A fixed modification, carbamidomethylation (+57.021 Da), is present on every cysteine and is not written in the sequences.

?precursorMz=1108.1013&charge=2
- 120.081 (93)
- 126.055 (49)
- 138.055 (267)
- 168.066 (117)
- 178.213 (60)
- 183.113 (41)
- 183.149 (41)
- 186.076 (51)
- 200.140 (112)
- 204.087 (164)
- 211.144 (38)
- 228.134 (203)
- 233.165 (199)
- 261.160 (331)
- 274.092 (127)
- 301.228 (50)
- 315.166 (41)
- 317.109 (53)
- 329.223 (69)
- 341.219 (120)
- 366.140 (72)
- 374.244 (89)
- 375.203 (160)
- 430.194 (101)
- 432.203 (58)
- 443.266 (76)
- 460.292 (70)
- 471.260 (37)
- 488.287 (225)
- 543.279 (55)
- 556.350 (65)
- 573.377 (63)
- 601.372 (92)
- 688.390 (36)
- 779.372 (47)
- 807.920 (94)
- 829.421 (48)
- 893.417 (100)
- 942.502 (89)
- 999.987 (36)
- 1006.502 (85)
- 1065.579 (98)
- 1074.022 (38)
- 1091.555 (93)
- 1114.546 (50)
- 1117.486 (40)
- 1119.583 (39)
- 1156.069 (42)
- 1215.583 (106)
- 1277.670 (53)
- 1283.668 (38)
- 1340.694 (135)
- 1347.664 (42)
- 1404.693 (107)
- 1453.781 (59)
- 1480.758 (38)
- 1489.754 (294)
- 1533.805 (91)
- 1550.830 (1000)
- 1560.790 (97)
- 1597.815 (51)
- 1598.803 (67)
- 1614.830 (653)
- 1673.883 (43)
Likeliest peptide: LFLNIPLGNNLLNNTEM[+15.9949]LR - 0.99
Calculated monoisotopic mass: 2214.1831 Da; Backbone bonds with an ion: 10 of 18
What each peak is:
779.37 → y6
893.42 → y7
1006.50 → y8
1119.58 → y9
1347.66 → y11
1404.69 → y12
1614.83 → y14
807.92 → y14++
261.16 → b2
374.24 → b3
488.29 → b4
601.37 → b5
829.42 → y7-CH4SO
942.50 → y8-CH4SO
1283.67 → y11-CH4SO
1340.69 → y12-CH4SO
1453.78 → y13-CH4SO
1550.83 → y14-CH4SO
1597.82 → y14-NH3
471.26 → b4-NH3
233.17 → a2
460.29 → a4
573.38 → a5
183.15 → int(IP-CO)
200.14 → int(LN-CO)
211.14 → int(IP)
228.13 → int(LN)
341.22 → int(LNI)
375.20 → int(FLN)
120.08 → imm F
1598.80 → y14-NH3 13C

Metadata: Source organism: Borreliella burgdorferi.